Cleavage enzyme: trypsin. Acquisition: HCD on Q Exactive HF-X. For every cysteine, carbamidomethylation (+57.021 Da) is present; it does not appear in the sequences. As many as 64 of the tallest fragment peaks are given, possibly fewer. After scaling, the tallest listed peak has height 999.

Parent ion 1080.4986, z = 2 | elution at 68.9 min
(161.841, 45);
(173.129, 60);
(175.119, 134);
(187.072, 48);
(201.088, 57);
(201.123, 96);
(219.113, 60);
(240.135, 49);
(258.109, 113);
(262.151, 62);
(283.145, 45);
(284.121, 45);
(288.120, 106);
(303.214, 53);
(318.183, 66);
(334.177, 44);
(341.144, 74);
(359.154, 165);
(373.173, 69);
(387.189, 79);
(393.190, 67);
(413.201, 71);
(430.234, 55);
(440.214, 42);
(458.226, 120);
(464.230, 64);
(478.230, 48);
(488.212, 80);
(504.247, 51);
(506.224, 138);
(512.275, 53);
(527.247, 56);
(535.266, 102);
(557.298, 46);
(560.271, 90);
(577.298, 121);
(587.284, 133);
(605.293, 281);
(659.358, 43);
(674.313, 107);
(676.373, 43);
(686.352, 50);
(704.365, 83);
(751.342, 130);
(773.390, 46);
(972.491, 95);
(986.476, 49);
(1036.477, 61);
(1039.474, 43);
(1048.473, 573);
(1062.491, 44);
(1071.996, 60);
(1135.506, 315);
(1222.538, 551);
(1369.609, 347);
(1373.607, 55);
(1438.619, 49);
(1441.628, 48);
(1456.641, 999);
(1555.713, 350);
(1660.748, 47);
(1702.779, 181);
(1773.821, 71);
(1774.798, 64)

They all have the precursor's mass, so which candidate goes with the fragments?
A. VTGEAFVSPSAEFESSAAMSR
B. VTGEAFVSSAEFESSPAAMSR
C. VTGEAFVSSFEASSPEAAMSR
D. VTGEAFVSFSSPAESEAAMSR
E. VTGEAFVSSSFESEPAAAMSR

Option D, VTGEAFVSFSSPAESEAAMSR.

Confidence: near certain
Peak annotations: a2 (173.129); y1 (175.119); int(GE) (187.072); int(EA) (201.088); b2 (201.123); int(AF) (219.113); b3-H2O (240.135); int(GEA) (258.109); y2 (262.151); int(TGE) (288.120); int(AFV) (318.183); int(FVS) (334.177); b4 (387.189); y3 (393.190); a5 (430.234); b5-H2O (440.214); b5 (458.226); y4 (464.230); y5 (535.266); a6 (577.298); b6-H2O (587.284); b6 (605.293); a7 (676.373); b7-H2O (686.352); b7 (704.365); y7 (751.342); b8-H2O (773.390); y10 (1048.473); prec-NH3++ (1071.996); y11 (1135.506); y12 (1222.538); y13 (1369.609); y14-H2O (1438.619); y14 (1456.641); y15 (1555.713); y16 (1702.779); y17 (1773.821)